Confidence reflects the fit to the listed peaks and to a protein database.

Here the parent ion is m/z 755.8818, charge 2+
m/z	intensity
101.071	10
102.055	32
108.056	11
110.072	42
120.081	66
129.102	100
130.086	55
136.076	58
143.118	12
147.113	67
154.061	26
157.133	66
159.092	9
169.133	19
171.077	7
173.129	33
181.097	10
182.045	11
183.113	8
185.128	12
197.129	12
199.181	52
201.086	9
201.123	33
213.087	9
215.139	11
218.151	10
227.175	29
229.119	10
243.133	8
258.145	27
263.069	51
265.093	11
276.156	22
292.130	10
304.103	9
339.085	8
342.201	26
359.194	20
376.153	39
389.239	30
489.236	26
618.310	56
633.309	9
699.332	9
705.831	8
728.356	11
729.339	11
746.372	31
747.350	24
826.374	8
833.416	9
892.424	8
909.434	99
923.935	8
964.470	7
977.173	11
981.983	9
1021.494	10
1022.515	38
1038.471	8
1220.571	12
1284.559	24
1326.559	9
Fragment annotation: 129.102 (y1-H2O); 909.434 (y8); 147.113 (y1); 136.076 (imm Y); 618.310 (y6); 130.086 (y1-NH3); 199.181 (a2); 263.069 (internal DM(ox)); 376.153 (internal LDM(ox)); 1022.515 (y9); 201.123 (internal LD-CO); 102.055 (imm E); 746.372 (y7); 389.239 (y3); 227.175 (b2); 258.145 (y2-H2O); 489.236 (b4); 342.201 (b3); 276.156 (y2); 1220.571 (y11-CH4SO); 729.339 (y7-NH3); 728.356 (y7-H2O); 215.139 (internal LE-CO); 229.119 (internal LD); 292.130 (internal YQ); 101.071 (imm Q); 699.332 (y12²⁺); 243.133 (internal LE)
Likeliest peptide: ILDM(ox)IYQGGDLEK
Confidence in the match: good, 90%
Monoisotopic mass: 1509.7385 Da; Matched intensity: 63%; Bonds covered: 10 of 12; Measured neutral mass: 1509.749 Da; Order not fixed by the main ion series: G8-D10

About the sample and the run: Source organism: Homo sapiens. Experimental condition: method: Q Exactive, LC-MS/MS. Fragmentation mode: HCD.